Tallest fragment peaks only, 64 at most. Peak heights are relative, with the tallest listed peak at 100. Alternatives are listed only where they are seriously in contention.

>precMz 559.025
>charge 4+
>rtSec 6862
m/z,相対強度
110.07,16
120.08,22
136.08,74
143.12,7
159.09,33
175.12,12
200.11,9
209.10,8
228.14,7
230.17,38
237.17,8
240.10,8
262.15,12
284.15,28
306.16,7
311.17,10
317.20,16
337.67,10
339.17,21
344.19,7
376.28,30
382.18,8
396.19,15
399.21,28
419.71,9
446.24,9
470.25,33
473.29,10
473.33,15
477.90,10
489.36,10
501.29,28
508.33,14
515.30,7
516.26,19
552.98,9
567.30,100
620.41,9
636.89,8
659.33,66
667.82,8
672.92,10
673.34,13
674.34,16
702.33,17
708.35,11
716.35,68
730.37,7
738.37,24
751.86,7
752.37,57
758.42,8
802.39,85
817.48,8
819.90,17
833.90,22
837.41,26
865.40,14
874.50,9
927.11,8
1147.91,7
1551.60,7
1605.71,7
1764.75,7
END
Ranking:
1. (tmt)-SPSWDPFRDWYPAHSR [high]
Modified residues: a TMT 6/10/11-plex tag on the N-terminus
Elemental formula: C101[13C]4H142N27[15N]O27
Intensity explained: 68%
Bond coverage: 11 of 15
Fragment ions:
110.07	immonium H
120.08	immonium F
136.08	immonium Y
159.09	immonium W
175.12	y1+
200.11	y3++
209.10	internal AH
230.17	intact tag
262.15	y2+
284.15	y5++
306.16	y7+++
317.20	b1+
382.18	y3-NH3+
399.21	y3+
470.25	y4+
473.29	a3+
477.90	y11+++
501.29	b3+
516.26	internal DPFR
567.30	y5+
659.33	b9++
667.82	y10++
702.33	internal PFRDW
716.35	y11++
730.37	y6+
752.37	b10++
802.39	b5+
833.90	b11++
865.40	internal PFRDWY

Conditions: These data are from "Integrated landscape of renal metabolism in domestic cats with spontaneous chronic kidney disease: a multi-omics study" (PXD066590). Material from Felis catus was analysed. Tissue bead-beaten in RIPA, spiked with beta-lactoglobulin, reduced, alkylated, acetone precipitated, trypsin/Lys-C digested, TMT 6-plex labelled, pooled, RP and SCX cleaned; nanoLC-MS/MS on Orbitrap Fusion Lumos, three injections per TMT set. Conditions of this sample: material: kidney medulla. Enzyme: trypsin. Mass spectrometer: Orbitrap Fusion Lumos.